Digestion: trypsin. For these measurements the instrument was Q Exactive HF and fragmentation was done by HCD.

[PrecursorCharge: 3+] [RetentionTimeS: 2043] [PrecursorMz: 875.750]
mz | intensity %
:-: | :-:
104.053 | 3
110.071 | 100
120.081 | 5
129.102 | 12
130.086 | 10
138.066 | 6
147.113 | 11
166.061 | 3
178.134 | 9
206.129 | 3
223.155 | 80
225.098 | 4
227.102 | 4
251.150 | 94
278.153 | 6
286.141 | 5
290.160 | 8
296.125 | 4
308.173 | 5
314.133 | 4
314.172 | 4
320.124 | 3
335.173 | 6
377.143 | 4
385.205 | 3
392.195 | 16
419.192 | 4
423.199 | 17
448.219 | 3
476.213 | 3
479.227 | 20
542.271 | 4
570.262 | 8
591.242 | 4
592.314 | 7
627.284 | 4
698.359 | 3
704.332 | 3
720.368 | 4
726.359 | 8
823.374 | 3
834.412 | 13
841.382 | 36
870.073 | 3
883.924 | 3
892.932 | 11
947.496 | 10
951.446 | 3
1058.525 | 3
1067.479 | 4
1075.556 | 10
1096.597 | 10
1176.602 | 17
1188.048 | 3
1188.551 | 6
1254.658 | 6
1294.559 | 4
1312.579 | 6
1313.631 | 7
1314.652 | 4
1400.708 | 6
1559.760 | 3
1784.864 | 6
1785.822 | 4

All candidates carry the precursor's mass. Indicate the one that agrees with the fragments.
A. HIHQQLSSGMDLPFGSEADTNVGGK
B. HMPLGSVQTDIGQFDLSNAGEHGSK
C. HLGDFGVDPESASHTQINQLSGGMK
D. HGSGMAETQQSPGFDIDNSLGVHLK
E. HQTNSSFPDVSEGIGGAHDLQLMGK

C. b and y ions matched: 3 for A, 2 for B, 23 for C, 1 for D and 2 for E.

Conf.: 99%
Ion assignments: 147.113 (y1), 278.153 (y2), 335.173 (y3), 392.195 (y4), 479.227 (y5), 592.314 (y6), 720.368 (y7), 834.412 (y8), 947.496 (y9), 1075.556 (y10), 1176.602 (y11), 1784.864 (y17), 892.932 (y17²⁺), 1188.048 (y23²⁺), 251.150 (b2), 308.173 (b3), 423.199 (b4), 570.262 (b5), 627.284 (b6), 726.359 (b7), 841.382 (b8), 1067.479 (b10), 1312.579 (b13), 129.102 (y1-H2O), 130.086 (y1-NH3), 1058.525 (y10-NH3), 883.924 (y17-H2O²⁺), 290.160 (b3-H2O), 823.374 (b8-H2O), 1294.559 (b13-H2O), 223.155 (a2), 542.271 (a5), 698.359 (a7), 870.073 (precursor-NH3³⁺), 225.098 (internal SH), 227.102 (internal PE), 286.141 (internal LGD), 296.125 (internal PES-H2O), 314.133 (internal PES), 320.124 (internal GDF), 377.143 (internal GDFG), 419.192 (internal DFGV), 104.053 (imm. M), 110.071 (imm. H), 120.081 (imm. F), 1188.551 (y23²⁺ isotope)